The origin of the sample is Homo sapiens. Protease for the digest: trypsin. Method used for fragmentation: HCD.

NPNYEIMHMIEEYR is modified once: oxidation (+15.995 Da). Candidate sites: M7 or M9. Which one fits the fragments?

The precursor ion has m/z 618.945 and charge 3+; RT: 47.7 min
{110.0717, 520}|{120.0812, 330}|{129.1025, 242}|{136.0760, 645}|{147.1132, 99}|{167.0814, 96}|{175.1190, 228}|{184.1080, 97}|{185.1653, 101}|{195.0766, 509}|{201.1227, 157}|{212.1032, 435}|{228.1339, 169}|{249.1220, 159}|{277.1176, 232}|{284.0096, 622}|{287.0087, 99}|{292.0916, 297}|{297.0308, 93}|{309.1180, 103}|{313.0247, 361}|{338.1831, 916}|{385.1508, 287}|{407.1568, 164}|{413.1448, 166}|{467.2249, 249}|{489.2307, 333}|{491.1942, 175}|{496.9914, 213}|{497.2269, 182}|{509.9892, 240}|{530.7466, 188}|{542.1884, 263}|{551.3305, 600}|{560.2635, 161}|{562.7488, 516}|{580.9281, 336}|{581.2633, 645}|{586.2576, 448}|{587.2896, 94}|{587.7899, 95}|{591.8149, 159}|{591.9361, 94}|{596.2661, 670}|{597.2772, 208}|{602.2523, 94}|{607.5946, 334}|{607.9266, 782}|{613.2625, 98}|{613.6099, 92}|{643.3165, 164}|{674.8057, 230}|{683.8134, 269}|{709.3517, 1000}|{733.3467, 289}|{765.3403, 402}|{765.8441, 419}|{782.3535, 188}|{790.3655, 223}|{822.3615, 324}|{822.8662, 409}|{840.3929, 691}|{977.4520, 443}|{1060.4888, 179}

Checked against y7^2 at 489.2307, y6 at 840.3929 and y7 at 977.4520: M7 fits, no fit for M9. The modification is located at M7, i.e. NPNYEIM(ox)HMIEEYR.

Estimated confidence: very strong, 99%
Labelled peaks: 110.07 -> imm(H), 136.08 -> imm(Y), 175.12 -> y1, 184.11 -> a2, 195.08 -> b2-NH3, 212.10 -> b2, 309.12 -> b3-NH3, 338.18 -> y2, 407.16 -> int. NYE, 467.22 -> y3, 489.23 -> y7^2, 530.75 -> y8-CH4SO^2, 562.75 -> y8^2, 580.93 -> y13^3, 581.26 -> y13^3 M+1, 596.27 -> y4, 613.26 -> precursor-NH3^3, 674.81 -> y10-H2O^2, 683.81 -> y10^2, 709.35 -> y5, 733.35 -> y11-CH4SO^2, 765.34 -> y11^2, 765.84 -> y11^2 M+1, 790.37 -> y12-CH4SO^2, 822.36 -> y12^2, 822.87 -> y12^2 M+1, 840.39 -> y6, 977.45 -> y7, 1060.49 -> y8-CH4SO